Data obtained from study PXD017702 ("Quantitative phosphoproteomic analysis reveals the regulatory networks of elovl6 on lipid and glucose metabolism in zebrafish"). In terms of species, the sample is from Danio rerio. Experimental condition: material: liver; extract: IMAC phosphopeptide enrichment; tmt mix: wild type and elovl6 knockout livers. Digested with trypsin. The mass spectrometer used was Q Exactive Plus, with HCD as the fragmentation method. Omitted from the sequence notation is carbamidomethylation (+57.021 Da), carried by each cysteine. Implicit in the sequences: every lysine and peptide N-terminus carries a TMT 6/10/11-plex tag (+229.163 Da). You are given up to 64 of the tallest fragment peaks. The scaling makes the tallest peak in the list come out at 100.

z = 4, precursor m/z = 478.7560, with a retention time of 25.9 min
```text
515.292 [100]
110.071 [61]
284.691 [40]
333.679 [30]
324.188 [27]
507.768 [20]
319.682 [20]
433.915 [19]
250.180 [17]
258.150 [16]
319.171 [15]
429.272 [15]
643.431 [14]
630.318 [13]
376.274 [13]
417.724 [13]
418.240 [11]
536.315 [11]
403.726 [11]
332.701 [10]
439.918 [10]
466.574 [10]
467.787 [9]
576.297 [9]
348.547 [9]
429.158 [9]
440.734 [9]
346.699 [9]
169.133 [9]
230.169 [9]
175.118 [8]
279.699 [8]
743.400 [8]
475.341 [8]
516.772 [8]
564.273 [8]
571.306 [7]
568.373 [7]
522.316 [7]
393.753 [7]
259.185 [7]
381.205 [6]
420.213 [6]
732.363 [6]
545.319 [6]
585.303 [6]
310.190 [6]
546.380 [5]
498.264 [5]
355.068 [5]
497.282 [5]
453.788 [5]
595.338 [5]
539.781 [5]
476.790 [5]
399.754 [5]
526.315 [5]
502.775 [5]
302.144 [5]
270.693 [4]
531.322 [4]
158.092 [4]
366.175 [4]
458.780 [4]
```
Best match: LRS(+79.97)PAPTHLDPVGSR
Reliability: 0.99
Alternatives: n/a
Chemical formula: C77[13C]4H136N24[15N]O26P
Theoretical neutral mass: 1910.9931 Da
Mass error: +1.0 ppm
Matched intensity: 61%
Cleavages seen: 10 of 14
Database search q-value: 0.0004
Protein: GATA-binding protein 6 (gata6, Q6NW63)
Taxon: Danio rerio
Neutral mass: 1910.995 Da
Order not shown by the fragments: L1-R2, P4-A5, P6-T7, G13-S14
Fragment matches:
| m/z | ion |
|---|---|
| 110.071 | imm(H) |
| 158.092 | y1-17 |
| 175.118 | y1 |
| 230.169 | intact tag |
| 250.180 | b2(2+) |
| 258.150 | y5(2+) |
| 284.691 | b3-98(2+) |
| 302.144 | y3-17 |
| 319.171 | y3 |
| 333.679 | b3(2+) |
| 366.175 | internal HLD |
| 417.724 | b5(2+) |
| 418.240 | y4 |
| 440.734 | y8(2+) |
| 466.574 | b10(3+) |
| 467.787 | b7-98(2+) |
| 497.282 | y5-18 |
| 498.264 | y5-17 |
| 507.768 | b7-18(2+) |
| 515.292 | y5 |
| 516.772 | b7(2+) |
| 536.315 | b8-98(2+) |
| 539.781 | y10(2+) |
| 564.273 | internal PTHLD |
| 568.373 | b3-98 |
| 576.297 | b8-18(2+) |
| 585.303 | b8(2+) |
| 630.318 | y6 |
| 743.400 | y7 |